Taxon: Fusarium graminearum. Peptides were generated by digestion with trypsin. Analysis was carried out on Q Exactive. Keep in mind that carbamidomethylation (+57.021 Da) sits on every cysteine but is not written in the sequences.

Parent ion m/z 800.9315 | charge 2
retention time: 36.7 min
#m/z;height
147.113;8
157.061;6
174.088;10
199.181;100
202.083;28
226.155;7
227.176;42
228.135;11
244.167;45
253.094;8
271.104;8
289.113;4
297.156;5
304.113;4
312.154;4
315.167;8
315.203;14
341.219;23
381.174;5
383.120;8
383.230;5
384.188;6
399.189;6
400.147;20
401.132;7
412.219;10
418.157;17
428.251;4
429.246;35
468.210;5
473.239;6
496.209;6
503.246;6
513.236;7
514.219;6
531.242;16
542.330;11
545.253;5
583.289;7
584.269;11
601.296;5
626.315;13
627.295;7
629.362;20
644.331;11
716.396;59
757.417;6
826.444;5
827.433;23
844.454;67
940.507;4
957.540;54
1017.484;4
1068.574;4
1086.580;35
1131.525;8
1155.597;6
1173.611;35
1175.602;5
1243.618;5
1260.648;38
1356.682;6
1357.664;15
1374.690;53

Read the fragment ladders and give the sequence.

The neutral mass of the precursor (m/z 800.9315, 2+) is 1599.848 Da.

y ladder, read from the C-terminal end, beginning with water plus a proton (19.018):
y1 147.113: +128.095 = K
y2 244.167: +97.054 = P
y3 315.203: +71.036 = A
y4 429.246: +114.043 = N
y5 542.330: +113.084 = L/I
y6 629.362: +87.032 = S
y7 716.396: +87.034 = S
y8 844.454: +128.058 = Q
y9 957.540: +113.086 = L/I
y10 1086.580: +129.040 = E
y11 1173.611: +87.031 = S
y12 1260.648: +87.037 = S
y13 1374.690: +114.042 = N
From the last y ion to the intact peptide (MH+): 226.17 = perhaps L/I + L/I

The b ions, taken from the N-terminus, build up from a proton (1.007):
b2 227.176: +226.169 = perhaps L/I + L/I
b3 341.219: +114.043 = N
b4 428.251: +87.032 = S
b6 644.331: +216.080 = a gap that could be D + T, or E + S
b7 757.417: +113.086 = L/I

Together the steps give {226.169}NSSELQSSLNAPK, with each open stretch written as its mass. Any L could be I.

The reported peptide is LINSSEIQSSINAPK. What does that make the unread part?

Gap 226.169 -> LI (226.168)
Calculated mass 1599.847 Da; observed 1599.848 Da.

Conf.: confident
Ions assigned: 147.113 is y1, 244.167 is y2, 315.203 is y3, 429.246 is y4, 542.330 is y5, 629.362 is y6, 716.396 is y7, 844.454 is y8, 957.540 is y9, 1086.580 is y10, 1173.611 is y11, 1260.648 is y12, 1374.690 is y13, 227.176 is b2, 341.219 is b3, 428.251 is b4, 644.331 is b6, 757.417 is b7, 226.155 is y2-18, 412.219 is y4-17, 826.444 is y8-18, 827.433 is y8-17, 940.507 is y9-17, 1068.574 is y10-18, 1243.618 is y12-17, 1356.682 is y13-18, 1357.664 is y13-17, 626.315 is b6-18, 627.295 is b6-17, 1155.597 is b11-17, 199.181 is a2, 174.088 is internal-NS-28, 202.083 is internal-NS, 228.135 is internal-IN, 271.104 is internal-NSS-18, 289.113 is internal-NSS, 297.156 is internal-INS-18, 304.113 is internal-SSE, 315.167 is internal-INS, 418.157 is internal-NSSE